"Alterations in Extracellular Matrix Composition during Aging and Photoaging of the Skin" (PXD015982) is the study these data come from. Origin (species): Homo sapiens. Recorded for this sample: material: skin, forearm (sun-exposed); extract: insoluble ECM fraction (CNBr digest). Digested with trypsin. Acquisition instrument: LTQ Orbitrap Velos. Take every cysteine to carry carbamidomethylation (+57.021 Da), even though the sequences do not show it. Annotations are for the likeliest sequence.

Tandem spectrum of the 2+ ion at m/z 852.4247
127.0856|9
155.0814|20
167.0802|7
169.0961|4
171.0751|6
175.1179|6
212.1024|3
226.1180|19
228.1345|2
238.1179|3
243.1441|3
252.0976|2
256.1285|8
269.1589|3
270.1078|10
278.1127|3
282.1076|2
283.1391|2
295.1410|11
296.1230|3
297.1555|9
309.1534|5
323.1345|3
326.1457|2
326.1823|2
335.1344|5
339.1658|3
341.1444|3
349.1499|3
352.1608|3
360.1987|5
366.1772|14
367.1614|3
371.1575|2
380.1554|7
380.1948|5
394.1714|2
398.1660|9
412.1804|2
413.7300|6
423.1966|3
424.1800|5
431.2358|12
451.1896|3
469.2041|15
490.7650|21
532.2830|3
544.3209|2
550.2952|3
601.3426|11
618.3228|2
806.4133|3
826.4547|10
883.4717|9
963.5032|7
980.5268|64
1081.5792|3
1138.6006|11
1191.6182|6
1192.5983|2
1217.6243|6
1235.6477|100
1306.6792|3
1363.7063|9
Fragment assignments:
| m/z | ion |
|---|---|
| 127.0856 | internal-GP-CO |
| 155.0814 | internal-GP |
| 169.0961 | internal-PA |
| 175.1179 | y1 |
| 226.1180 | internal-PQ |
| 238.1179 | internal-PGT-H2O |
| 252.0976 | b3-H2O |
| 256.1285 | internal-PGT |
| 270.1078 | b3 |
| 283.1391 | internal-GPQ |
| 297.1555 | internal-PAGA |
| 323.1345 | b4-H2O |
| 341.1444 | b4 |
| 360.1987 | y3 |
| 380.1554 | b5-H2O |
| 380.1948 | internal-PGPQ |
| 398.1660 | b5 |
| 431.2358 | y4 |
| 451.1896 | b6-H2O |
| 469.2041 | b6 |
| 490.7650 | y10^2 |
| 532.2830 | y11-H2O^2 |
| 544.3209 | y5 |
| 550.2952 | internal-PGPQGI |
| 601.3426 | y6 |
| 618.3228 | y13^2 |
| 826.4547 | y8 |
| 883.4717 | y9 |
| 963.5032 | y10-NH3 |
| 980.5268 | y10 |
| 1081.5792 | y11 |
| 1138.6006 | y12 |
| 1217.6243 | y13-H2O |
| 1235.6477 | y13 |
| 1306.6792 | y14 |
| 1363.7063 | y15 |
Best hit: DGPAGAPGTPGPQGIAGQR 0.99
Modified residues: none
Mass error: -2.3 ppm
Bonds covered: 14 of 18
Source protein: Collagen alpha-1(I) chain (COL1A1, P02452)
Protein's organism: Homo sapiens